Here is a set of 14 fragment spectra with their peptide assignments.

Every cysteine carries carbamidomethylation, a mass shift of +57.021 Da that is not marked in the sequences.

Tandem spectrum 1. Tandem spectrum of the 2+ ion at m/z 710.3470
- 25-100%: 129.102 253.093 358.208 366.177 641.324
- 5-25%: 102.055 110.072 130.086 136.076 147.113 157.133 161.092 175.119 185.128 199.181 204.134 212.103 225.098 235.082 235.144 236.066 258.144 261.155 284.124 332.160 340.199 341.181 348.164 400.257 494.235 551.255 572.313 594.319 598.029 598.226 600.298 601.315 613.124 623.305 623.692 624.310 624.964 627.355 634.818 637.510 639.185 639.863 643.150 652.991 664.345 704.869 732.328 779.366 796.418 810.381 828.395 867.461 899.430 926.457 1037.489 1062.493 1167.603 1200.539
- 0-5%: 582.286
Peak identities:
y1 +K	147.11
y2 +N	261.16
y3 +P	358.21
y6 +PGE	641.32
y9 +GLD	926.46
y11 +LQ	1167.60
b2 +DH	253.09
b3 +L	366.18
b4 +Q	494.24
b5 +G	551.26
b6 +L	664.35
b7 +D	779.37
b10 +PGE	1062.49
y1-H2O	129.10
y1-NH3	130.09
y3-H2O	340.20
y3-NH3	341.18
y10-NH3	1037.49
b2-H2O	235.08
b3-H2O	348.16
a2	225.10
internal-PN	212.10
internal-PGE	284.12
imm. E	102.06
imm. H	110.07
Matches:
#1 DHLQGLDPGEPNK (prob. 0.99)

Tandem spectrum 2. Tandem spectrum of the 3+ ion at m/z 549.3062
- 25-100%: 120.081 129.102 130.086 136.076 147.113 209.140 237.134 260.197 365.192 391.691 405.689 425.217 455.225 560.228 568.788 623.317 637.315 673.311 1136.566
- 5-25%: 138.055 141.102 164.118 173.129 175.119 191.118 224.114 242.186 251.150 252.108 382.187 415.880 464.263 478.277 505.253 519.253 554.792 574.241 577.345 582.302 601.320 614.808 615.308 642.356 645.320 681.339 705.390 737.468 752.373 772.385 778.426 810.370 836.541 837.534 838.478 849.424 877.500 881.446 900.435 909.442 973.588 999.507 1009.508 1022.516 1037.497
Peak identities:
y1 +K	147.11
y2 +L	260.20
y6	737.47
y7 +V	836.54
y8 +H	973.59
y11++ +YCL	705.39
b2 +HV	237.13
b4 +YC	560.23
b5 +L	673.31
b6 +H	810.37
b6++	405.69
b7 +V	909.44
b7++	455.23
b8 +I	1022.52
b9 +N	1136.57
b9++	568.79
b10++ +H	637.32
y1-H2O	129.10
y1-NH3	130.09
y2-H2O	242.19
b3-H2O	382.19
a2	209.14
a5	645.32
a7	881.45
internal-NH-CO	224.11
internal-LH	251.15
internal-NH	252.11
internal-INH	365.19
internal-HVIN	464.26
internal-INHI	478.28
internal-YCLH	574.24
imm. Y	136.08
Matches:
#1 HVYCLHVINHILK (prob. 0.99)

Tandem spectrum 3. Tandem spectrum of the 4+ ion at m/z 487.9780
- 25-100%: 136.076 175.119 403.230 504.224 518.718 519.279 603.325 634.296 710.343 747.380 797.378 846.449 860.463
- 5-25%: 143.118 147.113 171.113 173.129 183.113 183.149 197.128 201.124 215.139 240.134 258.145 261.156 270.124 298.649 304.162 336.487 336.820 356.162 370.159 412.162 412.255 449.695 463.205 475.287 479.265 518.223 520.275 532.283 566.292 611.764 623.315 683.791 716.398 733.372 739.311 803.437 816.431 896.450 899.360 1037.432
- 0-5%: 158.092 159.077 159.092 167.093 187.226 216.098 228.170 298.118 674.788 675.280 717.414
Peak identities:
y1 +R	175.12
y2 +E	304.16
y3 +V	403.23
y4 +Y	566.29
y5 +G	623.32
y6 +S	710.34
y7 +S	797.38
y8 +V	896.45
y1-NH3	158.09
b2-NH3	298.12
b3-H2O	412.16
b8-NH3	899.36
b8-H2O++	449.70
b9-H2O++	518.22
b9-NH3++	518.72
b11-NH3++	611.76
b13-NH3++	683.79
internal-GTG	216.10
imm. Y	136.08
imm. W	159.09
Matches:
#1 QWDDRGTGHVSSGYVER (prob. 0.99)

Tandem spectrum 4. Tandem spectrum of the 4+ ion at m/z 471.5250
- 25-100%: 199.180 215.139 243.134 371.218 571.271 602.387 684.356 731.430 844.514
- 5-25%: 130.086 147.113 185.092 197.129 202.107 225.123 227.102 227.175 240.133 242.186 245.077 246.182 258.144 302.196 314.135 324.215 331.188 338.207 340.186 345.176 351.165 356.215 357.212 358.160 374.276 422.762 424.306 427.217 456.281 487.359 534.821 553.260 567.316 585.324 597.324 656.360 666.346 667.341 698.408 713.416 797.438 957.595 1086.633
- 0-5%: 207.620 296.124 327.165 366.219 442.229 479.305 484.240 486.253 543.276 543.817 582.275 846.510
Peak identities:
y1 +K	147.11
y2 +V	246.18
y3 +K	374.28
y4 +L	487.36
y5 +D	602.39
y6 +E	731.43
y6++	366.22
y7 +I	844.51
y7++	422.76
y8 +L	957.60
y8++	479.31
y9 +E	1086.63
b2 +KE	258.14
b3 +S	345.18
b4 +P	442.23
b5 +E	571.27
b6 +L	684.36
b7 +L	797.44
y1-NH3	130.09
y6-H2O	713.42
y6-H2O++	357.21
y9-H2O++	534.82
b2-H2O	240.13
b3-H2O	327.17
b5-H2O	553.26
b6-H2O	666.35
a5	543.28
a6	656.36
internal-SP	185.09
internal-LL-CO	199.18
internal-EL-CO	215.14
internal-EL-H2O	225.12
internal-PE	227.10
internal-LL	227.18
internal-LK	242.19
internal-EL	243.13
internal-ED	245.08
internal-ESP-H2O	296.12
internal-ESP	314.14
internal-ELL-H2O	338.21
internal-PEL	340.19
internal-ELL	356.22
internal-IED	358.16
internal-SPEL	427.22
internal-DLKV	456.28
internal-EDLK	486.25
Matches:
#1 KESPELLELIEDLKVK (prob. 0.99)

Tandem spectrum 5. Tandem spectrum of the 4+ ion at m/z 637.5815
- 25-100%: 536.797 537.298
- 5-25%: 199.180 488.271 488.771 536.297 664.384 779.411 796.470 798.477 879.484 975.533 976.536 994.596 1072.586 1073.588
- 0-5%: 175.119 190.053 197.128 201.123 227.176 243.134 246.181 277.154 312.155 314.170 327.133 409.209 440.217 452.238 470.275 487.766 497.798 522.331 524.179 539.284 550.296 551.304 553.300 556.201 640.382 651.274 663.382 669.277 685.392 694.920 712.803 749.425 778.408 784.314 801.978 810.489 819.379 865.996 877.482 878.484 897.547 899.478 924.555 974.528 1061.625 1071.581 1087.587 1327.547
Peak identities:
y2 +VK	246.18
y4 +YL	522.33
y5 +Y	685.39
y6 +I	798.48
y7 +V	897.55
y8 +P	994.60
y8++	497.80
b2 +IL	227.18
a2	199.18
Matches:
#1 ILDESHSIDKDNGEPVIYYLVK (prob. 0.90)

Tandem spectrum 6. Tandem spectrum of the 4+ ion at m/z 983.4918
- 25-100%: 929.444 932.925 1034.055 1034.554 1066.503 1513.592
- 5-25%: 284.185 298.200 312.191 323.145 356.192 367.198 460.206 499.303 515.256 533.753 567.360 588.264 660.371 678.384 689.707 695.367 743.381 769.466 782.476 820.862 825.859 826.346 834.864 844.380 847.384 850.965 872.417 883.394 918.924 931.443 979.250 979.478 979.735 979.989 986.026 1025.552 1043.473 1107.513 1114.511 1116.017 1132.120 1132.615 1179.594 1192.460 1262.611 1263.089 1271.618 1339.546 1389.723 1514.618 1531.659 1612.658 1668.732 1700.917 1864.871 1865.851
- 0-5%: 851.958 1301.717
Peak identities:
y7	743.38
y8 +E	872.42
y9 +G	929.44
y10 +H	1066.50
y10++	533.75
y11 +L	1179.59
y13 +PL	1389.72
y13++	695.37
y16 +PLT	1700.92
y16++	850.97
y20++	1034.06
y20+++	689.71
y22++ +PV	1132.12
b3 +GQH	323.15
b4 +H	460.21
b5 +Q	588.26
b7 +QQ	844.38
b9 +QA	1043.47
b10 +A	1114.51
b15	1531.66
b16 +H	1668.73
b16++	834.86
b17++ +P	883.39
b18 +V	1864.87
b18++	932.93
b22++	1116.02
b25++ +PLT	1271.62
y20-NH3++	1025.55
b15-NH3	1514.62
b16-H2O++	825.86
b16-NH3++	826.35
b22-NH3++	1107.51
b25-H2O++	1262.61
b25-NH3++	1263.09
prec-NH3++++	979.25
internal-PLT	312.19
internal-PPTA	367.20
y20++ 13C	1034.55
y22++ 13C	1132.62
Matches:
#1 GQHHQQQQAAGGSESHPVPPTAPLTPLLHGEGASQQPR (prob. 0.90)

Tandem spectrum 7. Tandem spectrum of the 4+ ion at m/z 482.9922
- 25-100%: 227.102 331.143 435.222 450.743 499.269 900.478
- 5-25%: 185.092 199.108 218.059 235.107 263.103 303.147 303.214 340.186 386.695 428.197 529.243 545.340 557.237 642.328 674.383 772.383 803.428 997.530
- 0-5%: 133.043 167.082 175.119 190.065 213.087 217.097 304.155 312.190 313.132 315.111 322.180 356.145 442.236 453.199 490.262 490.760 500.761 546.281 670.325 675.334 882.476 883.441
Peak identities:
y2 +RK	303.21
y4 +LE	545.34
y5 +E	674.38
y6 +E	803.43
y7 +P	900.48
y7++	450.74
y8 +P	997.53
y8++	499.27
b2 +CG	218.06
b3 +L	331.14
b4 +P	428.20
b5 +E	557.24
b6 +I	670.33
y7-H2O	882.48
y8-H2O++	490.26
y8-NH3++	490.76
b3-H2O	313.13
a1	133.04
a2	190.07
a3	303.15
a5	529.24
a6	642.33
internal-DP-CO	185.09
internal-PE-CO	199.11
internal-DP	213.09
internal-PE	227.10
internal-FD-CO	235.11
internal-FD	263.10
internal-LPE	340.19
internal-PEE	356.15
internal-PPEE	453.20
Matches:
#1 CGLPEIFDPPEELERK (prob. 0.99)

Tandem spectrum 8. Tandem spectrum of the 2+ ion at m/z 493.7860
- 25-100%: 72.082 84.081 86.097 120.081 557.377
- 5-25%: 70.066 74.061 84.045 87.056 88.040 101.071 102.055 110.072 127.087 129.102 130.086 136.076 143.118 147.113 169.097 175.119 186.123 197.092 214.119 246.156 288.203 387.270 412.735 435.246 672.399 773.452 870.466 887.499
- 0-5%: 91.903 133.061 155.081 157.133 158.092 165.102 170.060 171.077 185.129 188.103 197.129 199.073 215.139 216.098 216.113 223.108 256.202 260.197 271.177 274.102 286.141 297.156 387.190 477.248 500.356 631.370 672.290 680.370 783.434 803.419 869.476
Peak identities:
y1 +R	175.12
y2 +L	288.20
y3 +V	387.27
y4 +L	500.36
y5 +G	557.38
y6 +D	672.40
y7 +T	773.45
y8 +N	887.50
b2 +VN	214.12
y1-NH3	158.09
y2-NH3	271.18
y8-H2O	869.48
y8-NH3	870.47
y8-H2O++	435.25
b2-NH3	197.09
b3-H2O	297.16
a2	186.12
internal-NT-CO	188.10
internal-NT	216.10
internal-TDG	274.10
internal-DGL	286.14
internal-TDGL	387.19
imm. V	72.08
imm. T	74.06
imm. L/I	86.10
imm. N	87.06
imm. D	88.04
Matches:
#1 VNTDGLVLR (prob. 0.99)

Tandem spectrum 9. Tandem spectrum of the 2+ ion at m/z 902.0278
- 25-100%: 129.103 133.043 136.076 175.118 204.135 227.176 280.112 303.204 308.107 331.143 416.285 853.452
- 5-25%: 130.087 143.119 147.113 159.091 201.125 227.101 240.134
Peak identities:
y1 +K	147.11
y2 +G	204.14
y3 +V	303.20
y4 +L	416.29
b3 +GIC	331.14
y1-H2O	129.10
y1-NH3	130.09
a2	143.12
imm. C(cam)	133.04
Matches:
#1 GICFLTDQLLLILVGK (prob. 0.90)

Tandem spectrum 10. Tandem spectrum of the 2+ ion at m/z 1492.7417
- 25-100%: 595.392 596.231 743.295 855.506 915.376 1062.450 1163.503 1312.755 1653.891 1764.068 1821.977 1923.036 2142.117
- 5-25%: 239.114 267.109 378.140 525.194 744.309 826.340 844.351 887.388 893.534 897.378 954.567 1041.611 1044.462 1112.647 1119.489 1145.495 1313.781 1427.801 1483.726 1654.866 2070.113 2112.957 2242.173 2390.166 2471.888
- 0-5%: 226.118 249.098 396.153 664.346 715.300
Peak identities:
y5	595.39
y7 +PY	855.51
y8 +V	954.57
y9 +S	1041.61
y10 +A	1112.65
y12 +SL	1312.76
y13 +D	1427.80
y15 +PE	1653.89
y17 +PA	1821.98
y18 +T	1923.04
y19 +F	2070.11
y21 +TA	2242.17
b2 +HE	267.11
b3 +E	396.15
b4 +E	525.19
b5 +A	596.23
b6 +F	743.30
b7 +T	844.35
b8 +A	915.38
b9 +F	1062.45
b10 +T	1163.50
b2-H2O	249.10
b3-H2O	378.14
b7-H2O	826.34
b8-H2O	897.38
b9-H2O	1044.46
b10-H2O	1145.50
a2	239.11
a6	715.30
a8	887.39
prec-H2O++	1483.73
Matches:
#1 HEEEAFTAFTPAPEDSLASVPYPPLLR (prob. 0.99)

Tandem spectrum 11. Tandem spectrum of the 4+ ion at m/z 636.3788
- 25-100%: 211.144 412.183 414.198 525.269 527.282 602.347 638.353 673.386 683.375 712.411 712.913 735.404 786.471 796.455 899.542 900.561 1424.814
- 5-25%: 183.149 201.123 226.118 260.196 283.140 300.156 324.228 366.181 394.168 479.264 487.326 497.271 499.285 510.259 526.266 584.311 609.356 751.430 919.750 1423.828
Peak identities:
y2 +IK	260.20
y4 +NI	487.33
y5 +D	602.35
y6 +A	673.39
y7 +I	786.47
y8 +I	899.54
y14	1423.83
y14++	712.41
b3 +GIE	300.16
b6 +GVQ	584.31
b7 +V	683.38
b8 +I	796.46
internal-IP-CO	183.15
internal-IP	211.14
internal-PGA	226.12
internal-PGAG	283.14
internal-IPL	324.23
internal-PGAGE	412.18
internal-EGVQ	414.20
internal-PGAGEI	525.27
y14++ 13C	712.91
Matches:
#1 GIEGVQVIPLIPGAGEIIIADNIIK (prob. 0.90)

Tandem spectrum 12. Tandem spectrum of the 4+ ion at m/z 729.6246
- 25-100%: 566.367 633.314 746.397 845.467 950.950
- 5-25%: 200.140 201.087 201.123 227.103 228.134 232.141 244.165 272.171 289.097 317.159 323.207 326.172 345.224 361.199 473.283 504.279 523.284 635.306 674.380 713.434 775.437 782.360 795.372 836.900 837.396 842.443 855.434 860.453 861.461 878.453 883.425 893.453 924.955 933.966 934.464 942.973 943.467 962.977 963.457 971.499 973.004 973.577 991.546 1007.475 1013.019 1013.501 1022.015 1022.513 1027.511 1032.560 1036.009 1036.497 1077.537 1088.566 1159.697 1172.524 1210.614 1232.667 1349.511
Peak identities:
y2 +GR	232.14
y3 +I	345.22
y4 +Q	473.28
y5 +C	633.31
y5++	317.16
y6 +L	746.40
y7 +V	845.47
y9 +GW	1088.57
b2 +EA	201.09
b17++	942.97
b18++ +W	1036.01
b5-H2O	523.28
b8-H2O	860.45
b17-H2O++	933.97
b17-NH3++	934.46
internal-IN-CO	200.14
internal-LS	201.12
internal-IN	228.13
internal-CQ	289.10
b8-H2O 13C	861.46
b17++ 13C	943.47
Matches:
#1 EAINILSHLPSHHYNTGWVLCQIGR (prob. 0.90)

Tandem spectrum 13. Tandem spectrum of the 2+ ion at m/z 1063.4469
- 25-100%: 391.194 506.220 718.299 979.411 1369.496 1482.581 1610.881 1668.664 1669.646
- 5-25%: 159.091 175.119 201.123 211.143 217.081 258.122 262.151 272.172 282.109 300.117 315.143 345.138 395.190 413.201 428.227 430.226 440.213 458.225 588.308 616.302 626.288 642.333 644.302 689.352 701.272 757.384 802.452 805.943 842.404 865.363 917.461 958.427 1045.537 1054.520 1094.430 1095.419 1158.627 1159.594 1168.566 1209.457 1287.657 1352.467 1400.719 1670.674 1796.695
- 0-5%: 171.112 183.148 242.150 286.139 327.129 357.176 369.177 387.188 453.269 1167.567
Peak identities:
y1 +R	175.12
y2 +S	262.15
y3 +E	391.19
y4 +D	506.22
y6 +PD	718.30
y7 +F	865.36
y8 +N	979.41
y9 +D	1094.43
y10 +D	1209.46
y11 +C	1369.50
y12 +L	1482.58
y13 +W	1668.66
y15 +GA	1796.70
b2 +TD	217.08
b4 +LG	387.19
b5 +A	458.23
b6 +W	644.30
b7 +L	757.38
y6-NH3	701.27
y11-NH3	1352.47
b4-H2O	369.18
b5-H2O	440.21
b6-H2O	626.29
a5	430.23
internal-LG	171.11
internal-LGA	242.15
internal-AW	258.12
internal-DLG	286.14
internal-GAW	315.14
internal-DLGA	357.18
internal-LGAW	428.23
imm. W	159.09
Matches:
#1 TDLGAWLCDDNFPDDESR (prob. 0.99)

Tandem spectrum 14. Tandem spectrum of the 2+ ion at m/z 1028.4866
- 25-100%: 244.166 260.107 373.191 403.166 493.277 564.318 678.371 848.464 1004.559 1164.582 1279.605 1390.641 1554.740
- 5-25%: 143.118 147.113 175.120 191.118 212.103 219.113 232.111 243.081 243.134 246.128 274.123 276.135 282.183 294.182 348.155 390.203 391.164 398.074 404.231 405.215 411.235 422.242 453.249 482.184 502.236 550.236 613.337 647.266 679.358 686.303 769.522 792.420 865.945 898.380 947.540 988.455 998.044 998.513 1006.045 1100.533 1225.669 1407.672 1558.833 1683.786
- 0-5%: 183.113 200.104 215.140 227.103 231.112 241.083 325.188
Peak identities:
y1 +K	147.11
y2 +F	294.18
y3 +Q	422.24
y4 +A	493.28
y5 +A	564.32
y8 +GLN	848.46
y9 +V	947.54
y10 +G	1004.56
y11 +C	1164.58
y12 +D	1279.61
y13 +Q	1407.67
y14 +F	1554.74
y15 +E	1683.79
b2 +VC	260.11
b3 +L	373.19
b4 +E	502.24
y3-H2O	404.23
y3-NH3	405.22
y13-NH3	1390.64
a2	232.11
internal-AQ	200.10
internal-LE-CO	215.14
internal-LE	243.13
internal-CL-CO	246.13
internal-CL	274.12
internal-FQ	276.14
internal-LEF	390.20
internal-FQD	391.16
internal-CLE	403.17
internal-CLEF	550.24
Matches:
#1 VCLEFQDCGVGLNAAQFK (prob. 0.99)

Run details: The sample originates from Homo sapiens. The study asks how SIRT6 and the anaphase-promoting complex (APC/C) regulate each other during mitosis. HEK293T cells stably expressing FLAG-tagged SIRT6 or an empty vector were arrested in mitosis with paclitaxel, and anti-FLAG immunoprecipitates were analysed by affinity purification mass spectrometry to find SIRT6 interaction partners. Protein cleavage by trypsin. Mass spectrometer: Q Exactive HF. Fragmentation method: HCD.